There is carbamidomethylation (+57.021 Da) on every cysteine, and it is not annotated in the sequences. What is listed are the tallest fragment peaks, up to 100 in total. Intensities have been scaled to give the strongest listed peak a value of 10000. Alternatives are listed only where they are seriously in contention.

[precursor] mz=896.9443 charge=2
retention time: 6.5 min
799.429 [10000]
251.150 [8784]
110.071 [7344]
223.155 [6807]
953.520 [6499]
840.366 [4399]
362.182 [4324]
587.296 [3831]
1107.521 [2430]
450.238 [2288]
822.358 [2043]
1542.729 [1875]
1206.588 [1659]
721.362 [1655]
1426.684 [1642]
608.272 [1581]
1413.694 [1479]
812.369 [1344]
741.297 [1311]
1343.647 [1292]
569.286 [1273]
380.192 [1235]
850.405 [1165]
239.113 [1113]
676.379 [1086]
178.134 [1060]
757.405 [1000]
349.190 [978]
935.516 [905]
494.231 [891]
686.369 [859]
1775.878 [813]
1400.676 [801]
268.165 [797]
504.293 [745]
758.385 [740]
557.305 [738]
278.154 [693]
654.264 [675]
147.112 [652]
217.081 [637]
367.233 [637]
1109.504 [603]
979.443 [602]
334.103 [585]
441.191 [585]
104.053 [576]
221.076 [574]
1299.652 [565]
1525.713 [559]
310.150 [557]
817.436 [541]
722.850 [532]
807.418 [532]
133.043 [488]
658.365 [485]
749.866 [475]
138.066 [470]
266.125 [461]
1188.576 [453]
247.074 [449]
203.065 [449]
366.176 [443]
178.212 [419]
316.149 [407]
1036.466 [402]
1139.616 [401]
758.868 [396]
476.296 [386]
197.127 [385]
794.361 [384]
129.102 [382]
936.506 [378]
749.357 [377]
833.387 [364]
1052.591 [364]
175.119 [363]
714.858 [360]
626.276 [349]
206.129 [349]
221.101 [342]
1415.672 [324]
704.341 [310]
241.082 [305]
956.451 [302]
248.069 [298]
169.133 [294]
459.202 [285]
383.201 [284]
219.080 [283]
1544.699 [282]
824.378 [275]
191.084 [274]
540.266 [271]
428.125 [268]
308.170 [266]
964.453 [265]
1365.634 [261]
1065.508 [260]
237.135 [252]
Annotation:
| m/z | ion |
|---|---|
| 147.112 | y1+ |
| 278.154 | y2+ |
| 349.190 | y3+ |
| 450.238 | y4+ |
| 587.296 | y5+ |
| 686.369 | y6+ |
| 757.405 | y7+ |
| 953.520 | y9+ |
| 1052.591 | y10+ |
| 1139.616 | y11+ |
| 1299.652 | y12+ |
| 1413.694 | y14+ |
| 1542.729 | y15+ |
| 251.150 | b2+ |
| 380.192 | b3+ |
| 494.231 | b5+ |
| 654.264 | b6+ |
| 741.297 | b7+ |
| 840.366 | b8+ |
| 1107.521 | b11+ |
| 1206.588 | b12+ |
| 1343.647 | b13+ |
| 722.850 | b14++ |
| 129.102 | y1-H2O+ |
| 569.286 | y5-H2O+ |
| 935.516 | y9-H2O+ |
| 1525.713 | y15-NH3+ |
| 362.182 | b3-H2O+ |
| 822.358 | b8-H2O+ |
| 1188.576 | b12-H2O+ |
| 1426.684 | b14-H2O+ |
| 223.155 | a2+ |
| 812.369 | a8+ |
| 169.133 | int. VP-CO |
| 197.127 | int. VP |
| 221.101 | int. HT-H2O |
| 237.135 | int. VH |
| 239.113 | int. HT |
| 248.069 | int. CS |
| 268.165 | int. PVA |
| 308.170 | int. AVH |
| 310.150 | int. HTA |
| 367.233 | int. VPVA |
| 441.191 | int. HTAM |
| 504.293 | int. PVAVH |
| 104.053 | M immonium |
| 110.071 | H immonium |
| 133.043 | C(cam) immonium |
Top candidate: HLEGGCSVPVAVHTAMK, confident, 99%
Calculated mass: 1791.8760 Da
Share of listed intensity explained: 69%
Bond coverage: 13 of 16
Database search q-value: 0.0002
Observed mass: 1791.874 Da
Order not shown by the fragments: H1-L2, P9-V10

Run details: Conditions of this sample: material: cells. Peptides were generated by digestion with trypsin. Mass spectrometer: Orbitrap Fusion Lumos.